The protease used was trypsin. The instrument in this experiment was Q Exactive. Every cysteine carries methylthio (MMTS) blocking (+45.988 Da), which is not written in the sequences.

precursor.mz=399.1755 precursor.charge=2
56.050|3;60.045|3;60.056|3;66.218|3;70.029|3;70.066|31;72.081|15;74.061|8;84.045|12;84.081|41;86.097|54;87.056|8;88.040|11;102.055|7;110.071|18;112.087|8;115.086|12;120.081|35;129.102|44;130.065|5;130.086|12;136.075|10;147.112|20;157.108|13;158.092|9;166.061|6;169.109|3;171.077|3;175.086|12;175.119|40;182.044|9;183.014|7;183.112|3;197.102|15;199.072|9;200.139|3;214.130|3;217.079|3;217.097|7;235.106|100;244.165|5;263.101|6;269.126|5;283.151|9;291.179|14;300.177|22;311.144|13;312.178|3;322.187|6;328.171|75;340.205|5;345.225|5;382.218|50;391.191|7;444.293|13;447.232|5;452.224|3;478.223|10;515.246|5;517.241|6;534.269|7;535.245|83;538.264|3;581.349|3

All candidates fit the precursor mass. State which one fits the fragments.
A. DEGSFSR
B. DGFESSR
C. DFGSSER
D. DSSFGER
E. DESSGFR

It is C, DFGSSER.

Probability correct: 0.95
Assignments:
60.045: immonium S
84.045: immonium E-H2O
88.040: a1+
102.055: immonium E
112.087: immonium R-NH3
120.081: immonium F
157.108: y1-H2O+
158.092: y1-NH3+
175.119: y1+
235.106: a2+
263.101: b2+
391.191: y3+
478.223: y4+
535.245: y5+
Likely interfering peptide: AAKEDPHVAVR [z=3] - y3+ 345.225, y4+ 444.293, b5+ 515.246, y5+ 581.349